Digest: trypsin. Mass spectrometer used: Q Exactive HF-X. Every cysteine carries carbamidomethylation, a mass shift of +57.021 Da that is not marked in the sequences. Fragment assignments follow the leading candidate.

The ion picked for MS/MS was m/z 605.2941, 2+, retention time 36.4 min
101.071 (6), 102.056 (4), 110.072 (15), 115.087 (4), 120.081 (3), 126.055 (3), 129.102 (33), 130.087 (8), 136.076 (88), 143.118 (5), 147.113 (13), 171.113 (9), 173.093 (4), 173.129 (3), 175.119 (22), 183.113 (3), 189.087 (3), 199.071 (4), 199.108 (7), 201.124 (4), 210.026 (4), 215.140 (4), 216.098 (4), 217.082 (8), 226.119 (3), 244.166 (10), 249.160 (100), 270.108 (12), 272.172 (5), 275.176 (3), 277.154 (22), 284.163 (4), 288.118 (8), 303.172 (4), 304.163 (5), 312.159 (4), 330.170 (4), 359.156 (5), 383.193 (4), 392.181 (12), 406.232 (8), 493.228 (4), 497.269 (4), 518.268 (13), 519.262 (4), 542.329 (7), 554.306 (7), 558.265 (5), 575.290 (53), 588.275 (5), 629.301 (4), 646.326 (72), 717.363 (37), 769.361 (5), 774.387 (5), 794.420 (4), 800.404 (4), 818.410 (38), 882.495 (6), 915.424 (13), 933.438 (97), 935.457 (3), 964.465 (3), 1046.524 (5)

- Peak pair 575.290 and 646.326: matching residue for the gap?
  A difference of 71.036 is observed; it matches alanine (A), residue mass 71.037.

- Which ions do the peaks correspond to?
  y_1 at 175.119 | y_5 at 518.268 | y_6 at 575.290 | y_7 at 646.326 | y_8 at 717.363 | y_9 at 818.410 | y_10 at 933.438 | y_11 at 1046.524 | b_2 at 277.154 | b_3 at 392.181 | b_4 at 493.228 | y_6-NH3 at 558.265 | y_7-NH3 at 629.301 | y_9-H2O at 800.404 | y_10-H2O at 915.424 | a_2 at 249.160 | int TA at 173.093 | int DT-CO at 189.087 | int DT-H2O at 199.071 | int SQ at 216.098 | int DT at 217.082 | int DTA-H2O at 270.108 | int DTA at 288.118 | int DTAA at 359.156 | immonium Q at 101.071 | immonium Y at 136.076

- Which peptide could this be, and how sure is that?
  YIDTAAGGSQAR (prob. 0.99)